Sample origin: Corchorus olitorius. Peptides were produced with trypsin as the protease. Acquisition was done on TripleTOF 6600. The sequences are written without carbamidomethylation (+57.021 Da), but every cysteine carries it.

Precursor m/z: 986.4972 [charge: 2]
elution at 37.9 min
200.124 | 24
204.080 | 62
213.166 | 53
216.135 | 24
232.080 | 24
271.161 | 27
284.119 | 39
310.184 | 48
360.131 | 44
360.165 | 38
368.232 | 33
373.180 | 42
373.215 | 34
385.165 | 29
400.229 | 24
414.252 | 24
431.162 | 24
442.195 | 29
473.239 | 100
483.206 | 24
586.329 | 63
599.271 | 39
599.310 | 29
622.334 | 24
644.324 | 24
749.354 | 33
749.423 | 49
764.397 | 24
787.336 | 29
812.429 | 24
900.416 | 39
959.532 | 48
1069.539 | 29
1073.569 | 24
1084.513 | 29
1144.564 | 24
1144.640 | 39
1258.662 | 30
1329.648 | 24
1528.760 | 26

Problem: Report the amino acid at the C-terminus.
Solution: That is lysine (K).

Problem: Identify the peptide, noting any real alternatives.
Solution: LVCAQAANANPLYLYYK
Est. probability: 0.99

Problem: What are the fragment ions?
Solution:
ion	m/z
b2	213.166
y2	310.184
internal CAQ	360.131
b3	373.180
y3	473.239
y4	586.329
y5	749.423
y7	959.532
y8	1073.569
y9	1144.640
y10	1258.662
y11	1329.648
y13	1528.760

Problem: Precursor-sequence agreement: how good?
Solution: theoretical_mz=986.5035; error=-6.4 ppm.

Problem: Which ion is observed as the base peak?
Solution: The peak at m/z 473.239 belongs to y3, i.e. the last 3 residues (YYK), charge 1+.